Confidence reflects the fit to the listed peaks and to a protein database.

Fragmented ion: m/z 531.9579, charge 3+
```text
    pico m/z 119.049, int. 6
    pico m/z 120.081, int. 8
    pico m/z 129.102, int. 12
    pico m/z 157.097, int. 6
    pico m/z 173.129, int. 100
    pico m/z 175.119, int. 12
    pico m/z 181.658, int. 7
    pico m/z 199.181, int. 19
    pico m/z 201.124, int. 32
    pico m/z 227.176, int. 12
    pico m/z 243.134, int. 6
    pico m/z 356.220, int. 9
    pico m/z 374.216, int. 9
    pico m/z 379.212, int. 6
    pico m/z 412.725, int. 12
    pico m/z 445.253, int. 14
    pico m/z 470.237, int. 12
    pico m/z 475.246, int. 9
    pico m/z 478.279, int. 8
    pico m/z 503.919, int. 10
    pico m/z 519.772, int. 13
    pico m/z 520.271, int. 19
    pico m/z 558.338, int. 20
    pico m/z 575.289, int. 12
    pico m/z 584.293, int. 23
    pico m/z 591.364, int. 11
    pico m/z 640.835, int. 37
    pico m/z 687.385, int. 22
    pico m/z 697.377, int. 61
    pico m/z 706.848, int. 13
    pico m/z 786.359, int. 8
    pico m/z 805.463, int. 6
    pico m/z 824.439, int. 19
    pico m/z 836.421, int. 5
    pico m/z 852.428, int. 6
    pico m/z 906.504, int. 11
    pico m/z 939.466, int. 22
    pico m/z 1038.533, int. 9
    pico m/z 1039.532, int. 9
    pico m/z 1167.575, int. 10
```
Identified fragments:
y1 +R 175.119
y4 +GAA 374.216
y5 +A 445.253
y6 +L 558.338
y7 +E 687.385
y8 +H 824.439
y8^2 412.725
y9 +D 939.466
y9^2 470.237
y10 +V 1038.533
y10^2 519.772
y11 +E 1167.575
y11^2 584.293
y12^2 +L 640.835
y13^2 +L 697.377
b2 +TV 201.124
y11-18^2 575.289
a2 173.129
internal-LL-28 199.181
internal-LL 227.176
internal-LE 243.134
internal-LLE 356.220
y10+i 1039.532
Suggested sequence: TVLLEVDHELAGAAR
Chance of being right: 0.99
PTMs: none
Calculated monoisotopic mass: 1592.8522 Da
Error: -0.2 ppm
Intensity explained: 77%
Protein's organism: Mycobacterium tuberculosis
Neutral mass: 1592.852 Da
Probably mixed in: GVTDVIVGFR, charge 2, m/z 531.80; its peaks: b2 157.097, y3 379.212, y4 478.279, y5 591.364, y7 805.463, y8 906.504

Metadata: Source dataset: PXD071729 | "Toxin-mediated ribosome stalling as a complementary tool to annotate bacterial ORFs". Species sampled: Mycobacterium tuberculosis H37Rv. Proteins were cut into peptides with trypsin. Spectrometer: Orbitrap Eclipse.